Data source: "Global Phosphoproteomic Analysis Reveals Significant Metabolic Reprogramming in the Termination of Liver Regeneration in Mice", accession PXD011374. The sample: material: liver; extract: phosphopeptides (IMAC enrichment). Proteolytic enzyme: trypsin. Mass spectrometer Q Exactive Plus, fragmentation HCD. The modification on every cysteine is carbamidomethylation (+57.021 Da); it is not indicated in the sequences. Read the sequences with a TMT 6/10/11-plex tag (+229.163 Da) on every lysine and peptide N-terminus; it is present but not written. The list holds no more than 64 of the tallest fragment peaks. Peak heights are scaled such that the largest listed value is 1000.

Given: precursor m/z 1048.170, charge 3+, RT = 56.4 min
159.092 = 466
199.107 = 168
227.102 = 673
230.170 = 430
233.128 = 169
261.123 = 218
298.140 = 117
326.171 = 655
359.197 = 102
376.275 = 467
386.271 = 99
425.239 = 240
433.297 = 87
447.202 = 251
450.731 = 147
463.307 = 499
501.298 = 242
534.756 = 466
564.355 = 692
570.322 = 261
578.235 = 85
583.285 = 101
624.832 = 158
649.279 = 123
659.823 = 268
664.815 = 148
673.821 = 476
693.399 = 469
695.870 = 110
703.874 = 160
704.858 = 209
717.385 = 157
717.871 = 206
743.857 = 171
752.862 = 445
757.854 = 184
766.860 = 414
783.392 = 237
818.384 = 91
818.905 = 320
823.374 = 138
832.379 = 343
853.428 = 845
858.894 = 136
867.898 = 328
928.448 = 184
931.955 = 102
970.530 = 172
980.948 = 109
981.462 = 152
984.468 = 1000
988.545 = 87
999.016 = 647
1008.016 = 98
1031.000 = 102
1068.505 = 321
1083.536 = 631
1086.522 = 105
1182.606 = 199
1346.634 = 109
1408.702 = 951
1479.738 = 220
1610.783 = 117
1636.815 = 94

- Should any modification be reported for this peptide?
  Yes, report phosphorylation on S3.

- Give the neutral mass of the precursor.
  Multiplying (m/z − 1.00728) by 3 gives a neutral mass of 3141.488 Da.

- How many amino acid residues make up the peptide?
  It contains 22 residues.

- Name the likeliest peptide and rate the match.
  1. RDS[+79.9663]FIGTPYWMAPEVVMCETSK [confident]

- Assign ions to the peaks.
  159.092 is immonium W, 199.107 is internal TP, 227.102 is internal PE, 230.170 is tag ion, 233.128 is internal PY-CO, 261.123 is internal PY, 298.140 is internal APE, 326.171 is internal PEV, 359.197 is b4-H3PO4++, 376.275 is y1, 386.271 is b1, 425.239 is internal PEVV, 447.202 is internal PYW, 463.307 is y2, 501.298 is b2, 534.756 is b7-H2O++, 564.355 is y3, 570.322 is b3-H3PO4, 583.285 is b8-H2O++, 624.832 is b9-H3PO4++, 649.279 is internal PYWMA, 664.815 is b9-H2O++, 673.821 is b9++, 693.399 is y4, 704.858 is y10++, 717.385 is b4-H3PO4, 717.871 is b10-H3PO4++, 757.854 is b10-H2O++, 766.860 is b10++, 783.392 is b11-H3PO4++, 818.905 is b12-H3PO4++, 823.374 is b11-H2O++, 832.379 is b11++, 853.428 is y5, 858.894 is b12-H2O++, 867.898 is b12++, 928.448 is b5, 931.955 is b14-H3PO4++, 980.948 is b14++, 984.468 is y6, 988.545 is b7-H3PO4, 1068.505 is b7-H2O, 1083.536 is y7, 1086.522 is b7, 1182.606 is y8, 1346.634 is b9, 1408.702 is y10, 1479.738 is y11, 1610.783 is y12, 1636.815 is b12-H3PO4

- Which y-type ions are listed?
  y1, y2, y3, y4, y5, y6, y7, y8, y10, y11 and y12.

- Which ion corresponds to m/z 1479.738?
  The m/z 1479.738 peak is y11, meaning the last 11 residues (APEVVMCETSK), charge 1+.

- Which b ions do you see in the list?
  b1, b2, b5, b7, b9, b10, b11, b12 and b14.

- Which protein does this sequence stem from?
  STE20-like serine/threonine-protein kinase (Slk, O54988), residues 187 to 208.